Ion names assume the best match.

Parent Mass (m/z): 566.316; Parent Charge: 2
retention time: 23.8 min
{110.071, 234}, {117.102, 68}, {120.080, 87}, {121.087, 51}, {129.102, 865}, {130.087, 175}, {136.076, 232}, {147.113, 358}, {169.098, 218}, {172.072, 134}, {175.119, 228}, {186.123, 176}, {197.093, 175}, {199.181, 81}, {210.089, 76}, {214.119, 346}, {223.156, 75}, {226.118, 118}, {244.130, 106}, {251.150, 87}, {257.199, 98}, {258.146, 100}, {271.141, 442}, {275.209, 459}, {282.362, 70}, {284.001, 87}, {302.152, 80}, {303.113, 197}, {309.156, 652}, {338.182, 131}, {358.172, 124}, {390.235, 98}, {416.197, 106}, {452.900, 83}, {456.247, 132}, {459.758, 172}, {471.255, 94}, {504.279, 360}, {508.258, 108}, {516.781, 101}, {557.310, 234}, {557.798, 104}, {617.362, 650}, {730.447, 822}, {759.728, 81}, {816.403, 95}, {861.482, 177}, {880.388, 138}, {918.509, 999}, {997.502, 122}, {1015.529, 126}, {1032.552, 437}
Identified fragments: 129.10: y1-H2O+, 130.09: y1-NH3+, 147.11: y1+, 172.07: internal NG, 186.12: a2+, 197.09: b2-NH3+, 214.12: b2+, 244.13: internal DK, 257.20: y2-H2O+, 271.14: b3+, 275.21: y2+, 302.15: internal GML, 303.11: internal NGM, 358.17: internal NDK, 390.24: y3+, 416.20: internal NGML, 456.25: internal LLND, 459.76: y8++, 471.26: internal LNDK, 504.28: y4+, 516.78: y9++, 557.31: parent-H2O++, 557.80: parent-NH3++, 617.36: y5+, 730.45: y6+, 861.48: y7+, 918.51: y8+, 1015.53: y9-NH3+, 1032.55: y9+
Candidate sequences:
1) VNGMLLNDKK 0.99
PTMs: none
Elemental formula: C48H86N14O15S
Intensity explained: 72%
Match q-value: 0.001
Measured neutral mass: 1130.617 Da

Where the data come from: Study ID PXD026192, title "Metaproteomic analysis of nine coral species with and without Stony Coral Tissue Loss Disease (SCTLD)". Conditions of this sample: organism: Pseudodiploria strigosa; material: coral nubbin (tissue with skeleton). Proteins were proteolysed with trypsin. Spectrometer: Orbitrap Fusion Lumos.